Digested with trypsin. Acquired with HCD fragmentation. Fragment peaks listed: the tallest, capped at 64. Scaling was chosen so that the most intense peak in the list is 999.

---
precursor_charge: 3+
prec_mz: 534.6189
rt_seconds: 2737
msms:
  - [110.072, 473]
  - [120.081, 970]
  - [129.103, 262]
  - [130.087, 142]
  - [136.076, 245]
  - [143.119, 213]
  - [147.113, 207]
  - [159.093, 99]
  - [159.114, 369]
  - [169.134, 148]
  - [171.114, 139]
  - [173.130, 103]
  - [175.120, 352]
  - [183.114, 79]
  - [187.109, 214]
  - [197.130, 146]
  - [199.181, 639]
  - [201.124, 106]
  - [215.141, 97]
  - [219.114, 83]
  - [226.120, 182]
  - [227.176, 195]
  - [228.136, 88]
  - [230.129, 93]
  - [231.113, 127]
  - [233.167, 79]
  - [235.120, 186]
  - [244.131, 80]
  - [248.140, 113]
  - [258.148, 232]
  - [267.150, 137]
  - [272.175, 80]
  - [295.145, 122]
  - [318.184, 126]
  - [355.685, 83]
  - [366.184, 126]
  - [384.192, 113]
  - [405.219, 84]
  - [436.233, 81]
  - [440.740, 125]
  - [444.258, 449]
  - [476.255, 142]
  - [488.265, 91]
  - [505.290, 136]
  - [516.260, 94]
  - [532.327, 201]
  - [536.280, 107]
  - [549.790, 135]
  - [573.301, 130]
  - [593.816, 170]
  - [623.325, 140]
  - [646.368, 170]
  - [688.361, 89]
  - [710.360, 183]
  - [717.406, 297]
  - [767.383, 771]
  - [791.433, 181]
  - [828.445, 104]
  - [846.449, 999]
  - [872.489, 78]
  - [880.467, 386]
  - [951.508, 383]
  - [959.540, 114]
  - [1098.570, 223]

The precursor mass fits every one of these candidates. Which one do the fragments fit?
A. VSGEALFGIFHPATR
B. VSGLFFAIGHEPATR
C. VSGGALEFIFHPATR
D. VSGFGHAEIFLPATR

B (VSGLFFAIGHEPATR).

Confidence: 0.99
Peak annotations: 110.072 is H immonium, 120.081 is F immonium, 143.119 is internal-GL-CO, 159.114 is a2, 171.114 is internal-GL, 175.120 is y1, 187.109 is b2, 219.114 is internal-FA, 226.120 is b3-H2O, 244.131 is b3, 258.148 is internal-SGL, 267.150 is internal-FF-CO, 295.145 is internal-FF, 318.184 is internal-GLF, 355.685 is y6++, 366.184 is internal-FFA, 384.192 is y7++, 440.740 is y8++, 444.258 is y4, 476.255 is y9++, 549.790 is y10++, 573.301 is y5, 623.325 is y11++, 710.360 is y6, 767.383 is y7, 880.467 is y8, 951.508 is y9, 1098.570 is y10